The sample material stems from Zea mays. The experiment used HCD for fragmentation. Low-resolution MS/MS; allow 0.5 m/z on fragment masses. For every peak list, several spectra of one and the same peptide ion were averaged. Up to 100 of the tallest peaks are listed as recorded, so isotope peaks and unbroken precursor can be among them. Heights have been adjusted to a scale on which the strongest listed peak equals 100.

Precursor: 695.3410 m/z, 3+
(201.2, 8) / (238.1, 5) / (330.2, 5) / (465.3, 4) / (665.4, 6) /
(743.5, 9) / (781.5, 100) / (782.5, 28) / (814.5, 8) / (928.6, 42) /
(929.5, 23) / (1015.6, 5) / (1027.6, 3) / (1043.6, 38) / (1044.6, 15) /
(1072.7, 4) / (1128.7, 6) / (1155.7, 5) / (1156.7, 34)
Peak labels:
  743.5 b6
  781.5 y6
  782.5 y6 iso1
  814.5 b7
  928.6 y7
  1015.6 a9
  1043.6 b9
  1044.6 b9 iso1
  1128.7 a10
  1155.7 y9
  1156.7 b10
ID: TYDLLHADNLFSIYQDR (90%)
Mods: none | Formula: C94H138N24O30 | Order not fixed by the main ion series: T1-H6, S12-R17